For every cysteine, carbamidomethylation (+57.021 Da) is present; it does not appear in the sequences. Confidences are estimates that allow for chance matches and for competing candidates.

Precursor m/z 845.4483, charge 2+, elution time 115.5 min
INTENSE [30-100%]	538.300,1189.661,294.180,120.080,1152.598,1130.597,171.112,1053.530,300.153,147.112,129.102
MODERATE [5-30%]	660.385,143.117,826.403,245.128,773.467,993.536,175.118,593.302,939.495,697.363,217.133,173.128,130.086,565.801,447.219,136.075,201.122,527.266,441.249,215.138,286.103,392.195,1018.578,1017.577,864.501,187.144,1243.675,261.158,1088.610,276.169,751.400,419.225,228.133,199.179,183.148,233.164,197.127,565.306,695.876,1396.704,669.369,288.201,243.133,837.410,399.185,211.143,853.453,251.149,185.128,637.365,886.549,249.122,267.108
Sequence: AVEFLHELNVPFFK
ID confidence: 99%
Competing matches: none
Chemical formula: C83H120N18O20
Calculated monoisotopic mass: 1688.8926 Da
Precursor error: -6.3 ppm
Intensity explained: 71%
Bonds covered: 12 of 13
Protein: N-acetylneuraminate-9-phosphate synthase (NANS, Q9NR45)
Position in protein: 118-131
Protein's organism: Homo sapiens
Order taken from the database: A1-V2
Annotation:
120.080,immonium F
129.102,y1-H2O
130.086,y1-NH3
143.117,a2
147.112,y1
171.112,b2
197.127,int(VP)
215.138,int(EL-CO)
217.133,int(PF-CO)
228.133,int(LN)
233.164,int(FL-CO)
243.133,int(EL)
245.128,int(PF)
251.149,int(LH)
261.158,int(FL)
267.108,int(HE)
276.169,y2-H2O
294.180,y2
300.153,b3
392.195,int(PFF)
419.225,a4
441.249,y3
447.219,b4
527.266,b9(2+)
538.300,y4
565.801,y9(2+)
637.365,y5
669.369,a6
695.876,y11(2+)
697.363,b6
751.400,y6
826.403,b7
864.501,y7
939.495,b8
993.536,y8
1053.530,b9
1130.597,y9
1152.598,b10
1243.675,y10
1396.704,b12

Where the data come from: Species of origin: Homo sapiens. The sample: run type: fraction series; strain: HEK293; material: cells; dose: 1 mg peptide; fraction: 03. The data were collected using HCD fragmentation.